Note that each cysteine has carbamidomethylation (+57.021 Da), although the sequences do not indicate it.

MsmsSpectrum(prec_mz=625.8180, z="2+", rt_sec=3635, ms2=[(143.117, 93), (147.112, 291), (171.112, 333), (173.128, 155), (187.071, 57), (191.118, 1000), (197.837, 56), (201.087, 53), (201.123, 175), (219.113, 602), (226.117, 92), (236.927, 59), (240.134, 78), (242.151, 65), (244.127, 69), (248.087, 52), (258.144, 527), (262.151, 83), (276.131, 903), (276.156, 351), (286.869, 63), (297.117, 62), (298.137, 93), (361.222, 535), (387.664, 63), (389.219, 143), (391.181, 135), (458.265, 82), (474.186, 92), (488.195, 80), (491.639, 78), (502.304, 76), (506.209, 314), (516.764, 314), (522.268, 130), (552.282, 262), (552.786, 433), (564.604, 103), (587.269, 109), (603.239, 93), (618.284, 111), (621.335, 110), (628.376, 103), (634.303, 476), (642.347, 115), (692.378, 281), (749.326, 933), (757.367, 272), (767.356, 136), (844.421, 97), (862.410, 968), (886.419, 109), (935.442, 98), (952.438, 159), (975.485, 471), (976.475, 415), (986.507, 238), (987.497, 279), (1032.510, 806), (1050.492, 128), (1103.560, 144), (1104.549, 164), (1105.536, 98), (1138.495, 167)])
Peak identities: 147.112 y1, 276.156 y2, 391.181 y3, 506.209 y4, 634.303 y5, 749.326 y6, 862.410 y7, 1032.510 y9, 516.764 y9^2, 1103.560 y10, 552.282 y10^2, 219.113 b2, 276.131 b3, 389.219 b4, 502.304 b5, 975.485 b9, 258.144 y2-H2O, 488.195 y4-H2O, 844.421 y7-H2O, 191.118 a2, 361.222 a4, 143.117 GL-CO internal, 171.112 GL internal, 242.151 AGL internal, 244.127 DK internal, 474.186 DKDD internal
Peptide matches: {"FAGLIDKDDEK": "very strong"}
Mods: none; Calculated mass: 1249.6190 Da; Precursor error: +1.9 ppm; Matched intensity: 66%; Cleavages seen: 10 of 10; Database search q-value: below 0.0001
Likely interfering peptide: VTDDQAVM(ox)LSR (2+, m/z 625.81): 201.123 b2, 262.151 y2, 522.268 y4, 621.335 y5, 692.378 y6, 1050.492 y9

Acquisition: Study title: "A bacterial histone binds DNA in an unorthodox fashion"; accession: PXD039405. Conditions of this sample: organism: Bdellovibrio bacteriovorus; material: cells; extract: whole cell extract; method: Q Exactive, HCD, 120 min gradient. Peptides were produced with trypsin as the protease. These are HCD spectra.